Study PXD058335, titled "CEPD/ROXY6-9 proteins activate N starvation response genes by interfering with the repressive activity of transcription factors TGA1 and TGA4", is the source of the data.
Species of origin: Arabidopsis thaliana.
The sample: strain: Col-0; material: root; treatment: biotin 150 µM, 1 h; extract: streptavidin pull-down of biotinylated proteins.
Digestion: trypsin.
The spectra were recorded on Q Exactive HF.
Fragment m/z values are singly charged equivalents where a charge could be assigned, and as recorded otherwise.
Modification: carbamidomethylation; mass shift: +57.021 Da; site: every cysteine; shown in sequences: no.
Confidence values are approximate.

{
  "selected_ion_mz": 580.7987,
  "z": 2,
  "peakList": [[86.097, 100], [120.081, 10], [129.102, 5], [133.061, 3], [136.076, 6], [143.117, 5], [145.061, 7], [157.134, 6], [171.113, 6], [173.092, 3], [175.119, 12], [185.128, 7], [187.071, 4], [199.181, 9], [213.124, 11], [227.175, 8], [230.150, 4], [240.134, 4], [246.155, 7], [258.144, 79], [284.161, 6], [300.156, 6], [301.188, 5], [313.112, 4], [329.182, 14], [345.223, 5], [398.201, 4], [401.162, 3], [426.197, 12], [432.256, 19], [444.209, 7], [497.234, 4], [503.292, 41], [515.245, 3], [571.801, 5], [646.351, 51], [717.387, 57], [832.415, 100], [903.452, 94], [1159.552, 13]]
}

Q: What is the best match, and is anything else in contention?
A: SGLADAE[Methyl]ASVAR
Estimated probability: 0.90
Other possibilities: n/a

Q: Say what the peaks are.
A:
imm L/I: 86.097
GL-CO internal: 143.117
b2: 145.061
LA-CO internal: 157.134
GL internal: 171.113
y1: 175.119
LA internal: 185.128
AD internal: 187.071
a3: 230.150
b3-H2O: 240.134
y2: 246.155
b3: 258.144
LAD internal: 300.156
a4: 301.188
b4: 329.182
y3: 345.223
b5-H2O: 426.197
y4: 432.256
b5: 444.209
b6-H2O: 497.234
y5: 503.292
b6: 515.245
y6: 646.351
y7: 717.387
y8: 832.415
y9: 903.452

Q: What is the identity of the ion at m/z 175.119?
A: m/z 175.119 is labelled y1, which refers to the last residue (R), charge 1+.

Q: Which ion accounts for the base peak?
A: m/z: 86.097 | Ion: imm L/I | Description: the immonium ion of leucine or isoleucine

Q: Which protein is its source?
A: Hsp70-Hsp90 organizing protein 1 (HOP1, Q9LNB6), residues 108 to 119 (shared; other genes: 1).

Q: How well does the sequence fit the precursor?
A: m/z (calc) = 580.7989; error = -0.4 ppm.